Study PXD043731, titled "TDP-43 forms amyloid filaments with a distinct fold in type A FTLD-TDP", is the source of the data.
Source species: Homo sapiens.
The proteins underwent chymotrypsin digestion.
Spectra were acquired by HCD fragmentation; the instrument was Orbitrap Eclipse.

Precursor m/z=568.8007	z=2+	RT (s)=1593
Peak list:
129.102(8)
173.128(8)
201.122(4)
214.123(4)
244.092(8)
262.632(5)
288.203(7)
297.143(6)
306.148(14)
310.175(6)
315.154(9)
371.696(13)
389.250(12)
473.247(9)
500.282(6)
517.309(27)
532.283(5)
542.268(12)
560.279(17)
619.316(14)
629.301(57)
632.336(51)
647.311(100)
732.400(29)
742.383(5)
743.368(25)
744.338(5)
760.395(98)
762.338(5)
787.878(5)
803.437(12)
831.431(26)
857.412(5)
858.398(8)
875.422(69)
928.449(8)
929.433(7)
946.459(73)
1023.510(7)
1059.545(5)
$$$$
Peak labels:
619.316,y7+
732.400,y8+
306.148,b3+
760.395,b8+
831.431,b9+
473.247,y6-H2O+
500.282,b5-H2O+
742.383,b8-H2O+
743.368,b8-NH3+
560.279,precursor-NH3++
Hits: {"FTGVIQGGALSS": 0.30, "LSQEQIQKY": 0.25}
Different peptides fit this precursor.
Precursor neutral mass: 1135.587 Da